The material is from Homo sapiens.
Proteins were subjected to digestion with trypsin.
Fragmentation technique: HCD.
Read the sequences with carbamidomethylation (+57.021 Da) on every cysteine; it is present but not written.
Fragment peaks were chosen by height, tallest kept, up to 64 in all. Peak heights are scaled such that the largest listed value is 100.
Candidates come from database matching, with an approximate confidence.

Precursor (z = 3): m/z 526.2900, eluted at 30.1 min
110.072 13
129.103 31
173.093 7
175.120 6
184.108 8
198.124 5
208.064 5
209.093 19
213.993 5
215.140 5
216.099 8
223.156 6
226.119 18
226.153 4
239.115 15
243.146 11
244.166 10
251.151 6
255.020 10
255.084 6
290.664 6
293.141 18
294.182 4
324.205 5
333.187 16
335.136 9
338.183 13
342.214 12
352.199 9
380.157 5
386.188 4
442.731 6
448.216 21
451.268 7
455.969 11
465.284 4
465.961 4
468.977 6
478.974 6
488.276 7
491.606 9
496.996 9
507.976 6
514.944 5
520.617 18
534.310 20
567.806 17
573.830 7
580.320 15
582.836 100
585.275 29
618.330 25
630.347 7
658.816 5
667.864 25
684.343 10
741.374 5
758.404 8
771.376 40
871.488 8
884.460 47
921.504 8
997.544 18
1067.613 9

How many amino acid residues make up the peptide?
A total of 14 residues.

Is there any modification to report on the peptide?
The answer is no.

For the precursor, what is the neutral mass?
By the relation M = (m/z − 1.00728) × 3, M is 1575.848 Da.

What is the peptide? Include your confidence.
1. NKVTHILSVHDSAR [99%]

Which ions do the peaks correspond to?
110.072 is imm(H), 175.120 is y1, 216.099 is y4-NH3²⁺, 223.156 is int HI-CO, 226.119 is b2-NH3, 239.115 is int TH, 243.146 is b2, 251.151 is int HI, 290.664 is b5²⁺, 293.141 is y5²⁺, 324.205 is b3-H2O, 333.187 is y3, 338.183 is int VTH, 342.214 is b3, 352.199 is int THI, 386.188 is y7²⁺, 442.731 is y8²⁺, 448.216 is y4, 451.268 is int VTHI, 465.284 is int THIL, 488.276 is y13³⁺, 520.617 is parent-NH3³⁺, 567.806 is y10²⁺, 580.320 is b5, 585.275 is y5, 618.330 is y11²⁺, 667.864 is y12²⁺, 684.343 is y6, 771.376 is y7, 884.460 is y8, 997.544 is y9